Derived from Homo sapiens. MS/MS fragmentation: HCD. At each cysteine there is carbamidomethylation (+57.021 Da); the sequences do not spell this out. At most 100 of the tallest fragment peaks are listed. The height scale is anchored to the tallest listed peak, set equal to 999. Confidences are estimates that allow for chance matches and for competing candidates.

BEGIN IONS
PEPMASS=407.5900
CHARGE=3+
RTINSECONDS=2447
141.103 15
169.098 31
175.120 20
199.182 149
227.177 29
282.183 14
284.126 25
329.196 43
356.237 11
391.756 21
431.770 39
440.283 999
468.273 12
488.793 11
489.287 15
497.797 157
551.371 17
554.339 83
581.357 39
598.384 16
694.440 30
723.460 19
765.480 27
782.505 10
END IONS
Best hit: IIDPAILRPGR (prob. 35%); ILDPALLRPGR (prob. 35%); LLDPALLRPGR (prob. 15%); LIDPALLRPGR (prob. 15%)
These differ only by I and L, which have the same mass.
Observed mass: 1219.748 Da
What each peak is under the best match: 141.103 is int(PA-CO), 169.098 is int(PA), 175.120 is y(1)+, 199.182 is a(2)+, 227.177 is b(2)+, 282.183 is int(PAI), 284.126 is int(DPA), 329.196 is y(3)+, 356.237 is y(6)++, 391.756 is y(7)++, 431.770 is y(8)-NH3++, 440.283 is y(8)++, 468.273 is y(4)-NH3+, 488.793 is y(9)-H2O++, 489.287 is y(9)-NH3++, 497.797 is y(9)++, 551.371 is int(PAILR), 554.339 is y(10)++, 581.357 is y(5)-NH3+, 598.384 is y(5)+, 694.440 is y(6)-NH3+, 765.480 is y(7)-NH3+, 782.505 is y(7)+